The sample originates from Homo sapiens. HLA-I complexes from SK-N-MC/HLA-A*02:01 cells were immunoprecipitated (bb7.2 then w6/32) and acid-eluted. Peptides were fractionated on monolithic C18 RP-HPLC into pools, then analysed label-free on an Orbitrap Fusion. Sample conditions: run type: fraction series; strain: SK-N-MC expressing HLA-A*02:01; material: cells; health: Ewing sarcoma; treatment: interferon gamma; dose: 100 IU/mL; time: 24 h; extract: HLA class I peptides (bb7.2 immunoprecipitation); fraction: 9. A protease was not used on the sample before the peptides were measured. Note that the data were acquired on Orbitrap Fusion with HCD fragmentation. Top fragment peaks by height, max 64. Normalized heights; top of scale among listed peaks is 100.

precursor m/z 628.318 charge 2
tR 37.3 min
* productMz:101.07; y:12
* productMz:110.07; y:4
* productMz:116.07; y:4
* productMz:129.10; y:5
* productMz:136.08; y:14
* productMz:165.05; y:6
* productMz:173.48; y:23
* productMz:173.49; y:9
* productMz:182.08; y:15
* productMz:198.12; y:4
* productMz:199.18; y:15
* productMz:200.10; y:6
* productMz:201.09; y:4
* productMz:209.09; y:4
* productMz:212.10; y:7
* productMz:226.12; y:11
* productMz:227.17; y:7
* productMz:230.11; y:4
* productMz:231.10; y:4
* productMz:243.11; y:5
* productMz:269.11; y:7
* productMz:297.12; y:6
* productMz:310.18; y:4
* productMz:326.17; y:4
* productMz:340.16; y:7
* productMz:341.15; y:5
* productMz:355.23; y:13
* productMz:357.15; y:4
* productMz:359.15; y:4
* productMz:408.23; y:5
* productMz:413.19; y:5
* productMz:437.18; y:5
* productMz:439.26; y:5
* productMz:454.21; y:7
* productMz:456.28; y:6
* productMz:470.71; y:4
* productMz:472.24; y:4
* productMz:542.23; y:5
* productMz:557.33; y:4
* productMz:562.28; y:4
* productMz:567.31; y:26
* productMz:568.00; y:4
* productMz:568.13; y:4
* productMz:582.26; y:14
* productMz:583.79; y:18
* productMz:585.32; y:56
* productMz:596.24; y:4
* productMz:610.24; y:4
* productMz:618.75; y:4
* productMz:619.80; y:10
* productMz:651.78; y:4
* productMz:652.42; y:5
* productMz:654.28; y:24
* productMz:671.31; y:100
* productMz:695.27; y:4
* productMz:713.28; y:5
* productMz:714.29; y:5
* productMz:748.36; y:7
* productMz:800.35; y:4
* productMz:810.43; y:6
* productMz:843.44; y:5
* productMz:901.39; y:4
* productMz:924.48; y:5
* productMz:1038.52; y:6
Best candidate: LLQTEPQNNQA - confident
Modified residues: none
Chemical formula: C52H86N16O20
Theoretical neutral mass: 1254.6204 Da
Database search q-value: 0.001
Organism: Homo sapiens
Observed mass: 1254.621 Da
Order not shown by the fragments: P6-Q7, Q10-A11
What each peak is:
y6: 671.31
b5: 585.32
b5-H2O: 567.31
y6-NH3: 654.28
a2: 199.18
int PQNNQ: 582.26
b3: 355.23
immonium Q: 101.07
int PQ: 226.12
p-NH3^2: 619.80
int PQNN: 454.21
int QT-H2O: 212.10
int PQN: 340.16
b2: 227.17
b7: 810.43
b4: 456.28
y2-H2O: 200.10
b9: 1038.52
int QN: 243.11
b8: 924.48
int QTE-H2O: 341.15
b4-NH3: 439.26
int QTE: 359.15
a5: 557.33
int TE: 231.10
int PQ-CO: 198.12
y2-NH3: 201.09
int LQTE: 472.24
int QNN: 357.15
y7: 800.35
int QT: 230.11